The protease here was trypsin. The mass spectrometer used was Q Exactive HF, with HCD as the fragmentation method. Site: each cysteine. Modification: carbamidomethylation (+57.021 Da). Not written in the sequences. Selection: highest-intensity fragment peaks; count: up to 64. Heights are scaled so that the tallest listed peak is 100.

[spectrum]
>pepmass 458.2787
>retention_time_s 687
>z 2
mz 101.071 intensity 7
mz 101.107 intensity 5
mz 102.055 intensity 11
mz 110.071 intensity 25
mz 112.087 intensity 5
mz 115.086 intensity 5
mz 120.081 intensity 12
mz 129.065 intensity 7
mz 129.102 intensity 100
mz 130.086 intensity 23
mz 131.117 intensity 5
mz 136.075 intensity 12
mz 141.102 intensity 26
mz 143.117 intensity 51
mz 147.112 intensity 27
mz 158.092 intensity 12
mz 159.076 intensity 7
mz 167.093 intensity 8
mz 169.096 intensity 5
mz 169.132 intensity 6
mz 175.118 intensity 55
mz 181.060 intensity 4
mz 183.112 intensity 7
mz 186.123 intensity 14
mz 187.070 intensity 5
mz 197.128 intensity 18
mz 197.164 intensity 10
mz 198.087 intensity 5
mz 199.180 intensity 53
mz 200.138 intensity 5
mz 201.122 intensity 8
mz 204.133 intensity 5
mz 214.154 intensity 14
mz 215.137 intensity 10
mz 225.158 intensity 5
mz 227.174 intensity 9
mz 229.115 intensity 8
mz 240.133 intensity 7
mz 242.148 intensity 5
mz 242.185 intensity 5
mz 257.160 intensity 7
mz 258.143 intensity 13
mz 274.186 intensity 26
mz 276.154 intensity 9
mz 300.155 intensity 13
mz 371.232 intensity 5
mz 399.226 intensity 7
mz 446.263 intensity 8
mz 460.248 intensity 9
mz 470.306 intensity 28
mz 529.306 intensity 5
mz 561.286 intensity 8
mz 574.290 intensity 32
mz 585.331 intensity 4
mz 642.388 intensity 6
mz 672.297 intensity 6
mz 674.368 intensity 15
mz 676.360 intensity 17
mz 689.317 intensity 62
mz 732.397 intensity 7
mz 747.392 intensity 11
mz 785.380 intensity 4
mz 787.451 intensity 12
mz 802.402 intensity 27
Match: KLIDAVEK [99%]
Modifications: none; Elemental formula: C41H74N10O13; Cleavages seen: 6 of 7; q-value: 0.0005; Neutral mass: 914.543 Da; Stretches of unproven order: A5-V6
Fragment ions:
147.11 → y1
276.15 → y2
446.26 → y4
561.29 → y5
674.37 → y6
787.45 → y7
242.19 → b2
129.10 → y1-H2O
130.09 → y1-NH3
258.14 → y2-H2O
225.16 → b2-NH3
101.11 → a1
102.06 → immonium E